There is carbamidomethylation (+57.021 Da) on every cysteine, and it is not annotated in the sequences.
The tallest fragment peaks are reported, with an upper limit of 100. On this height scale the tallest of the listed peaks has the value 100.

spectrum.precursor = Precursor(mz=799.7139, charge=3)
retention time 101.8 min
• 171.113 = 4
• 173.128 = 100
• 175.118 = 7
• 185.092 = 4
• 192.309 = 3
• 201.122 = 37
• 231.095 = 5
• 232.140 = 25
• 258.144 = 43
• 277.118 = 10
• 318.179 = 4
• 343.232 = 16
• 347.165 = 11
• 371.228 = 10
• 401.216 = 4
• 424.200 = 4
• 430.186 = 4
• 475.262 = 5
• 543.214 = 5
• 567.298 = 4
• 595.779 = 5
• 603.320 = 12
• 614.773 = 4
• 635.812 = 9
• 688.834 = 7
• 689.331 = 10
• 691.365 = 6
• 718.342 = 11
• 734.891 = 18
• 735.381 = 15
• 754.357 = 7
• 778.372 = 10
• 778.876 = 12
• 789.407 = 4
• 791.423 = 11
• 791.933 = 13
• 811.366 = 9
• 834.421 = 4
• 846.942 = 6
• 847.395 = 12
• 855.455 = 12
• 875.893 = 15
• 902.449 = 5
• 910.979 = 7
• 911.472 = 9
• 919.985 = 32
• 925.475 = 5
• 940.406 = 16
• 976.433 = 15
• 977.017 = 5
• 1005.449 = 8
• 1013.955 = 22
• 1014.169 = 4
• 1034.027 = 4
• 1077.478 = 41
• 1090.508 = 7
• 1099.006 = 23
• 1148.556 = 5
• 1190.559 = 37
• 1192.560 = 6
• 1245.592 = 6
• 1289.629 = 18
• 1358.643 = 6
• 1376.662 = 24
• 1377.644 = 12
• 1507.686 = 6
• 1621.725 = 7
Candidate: TVGLFEENMSVLTEEDQKDGR (prob. 0.99)
Mods: none
Formula: C100H161N27O39S
Error: +1.4 ppm
From protein: FAD dependent acyl-CoA dehydrogenase (BATR1942_14330, A0ABN3ZFG1)
Taxon: Bacillus atrophaeus
Observed mass: 2396.120 Da
Order not fixed by the main ion series: none
Explained peaks: 173.128 (a2), 258.144 (b3), 1077.478 (y9), 1190.559 (y10), 201.122 (b2), 232.140 (y2), 1376.662 (y12), 1099.006 (y19++), 1013.955 (y17++), 1289.629 (y11), 940.406 (y16++), 343.232 (a4), 875.893 (y15++), 976.433 (y8), 603.320 (y5), 847.395 (y7), 718.342 (y6), 347.165 (y3), 277.118 (int FE), 689.331 (y12++ isotope), 371.228 (b4), 811.366 (y14++), 1005.449 (y17-NH3++), 1621.725 (y14), 1090.508 (b10-H2O), 688.834 (y12++), 754.357 (y13++), 175.118 (y1), 1507.686 (y13), 1358.643 (y12-H2O), 595.779 (y10++), 1148.556 (y20++), 231.095 (int TE), 475.262 (y4), 318.179 (int GLF), 171.113 (int GL), 424.200 (y7++)

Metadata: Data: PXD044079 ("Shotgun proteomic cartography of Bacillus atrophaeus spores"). This sample is of Bacillus atrophaeus ATCC 9372 origin. Conditions of this sample: strain: ATCC 9372; material: spores; extract: SDS-PAGE single band, trypsin digest. Protease for the digest: trypsin. MS/MS acquired on Q Exactive HF.